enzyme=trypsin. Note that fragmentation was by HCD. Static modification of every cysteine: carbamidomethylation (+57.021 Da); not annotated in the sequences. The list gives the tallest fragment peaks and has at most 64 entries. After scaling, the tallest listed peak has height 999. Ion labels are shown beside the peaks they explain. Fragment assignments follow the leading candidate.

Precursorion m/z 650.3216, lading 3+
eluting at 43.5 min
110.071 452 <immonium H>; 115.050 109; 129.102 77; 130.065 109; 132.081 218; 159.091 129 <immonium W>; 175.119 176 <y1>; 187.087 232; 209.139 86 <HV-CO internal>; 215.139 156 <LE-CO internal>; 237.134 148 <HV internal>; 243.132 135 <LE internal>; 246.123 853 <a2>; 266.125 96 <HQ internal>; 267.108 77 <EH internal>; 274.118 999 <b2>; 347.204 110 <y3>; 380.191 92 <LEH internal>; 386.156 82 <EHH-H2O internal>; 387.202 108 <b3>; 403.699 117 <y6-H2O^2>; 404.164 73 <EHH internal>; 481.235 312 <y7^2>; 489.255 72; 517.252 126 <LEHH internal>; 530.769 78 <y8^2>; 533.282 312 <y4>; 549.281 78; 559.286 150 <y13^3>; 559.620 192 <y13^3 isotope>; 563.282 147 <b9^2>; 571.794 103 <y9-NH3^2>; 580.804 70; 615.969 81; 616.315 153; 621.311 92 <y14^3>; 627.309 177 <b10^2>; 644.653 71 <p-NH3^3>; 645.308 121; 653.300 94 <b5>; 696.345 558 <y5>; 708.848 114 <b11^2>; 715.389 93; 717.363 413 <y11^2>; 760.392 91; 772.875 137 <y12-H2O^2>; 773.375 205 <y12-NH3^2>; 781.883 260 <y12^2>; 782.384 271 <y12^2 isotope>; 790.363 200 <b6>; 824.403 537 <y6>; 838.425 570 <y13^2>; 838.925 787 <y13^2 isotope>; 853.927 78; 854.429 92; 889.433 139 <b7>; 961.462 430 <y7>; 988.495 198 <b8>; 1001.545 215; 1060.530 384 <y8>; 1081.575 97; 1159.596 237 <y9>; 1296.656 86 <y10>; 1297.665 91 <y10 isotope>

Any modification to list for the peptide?
No, none.

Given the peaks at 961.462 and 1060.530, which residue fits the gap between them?
The gap is 99.068, which matches valine (V), residue mass 99.068.

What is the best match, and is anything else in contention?
SWLEHHVVHQYWTAR
Match probability: 0.99
Could also be: n/a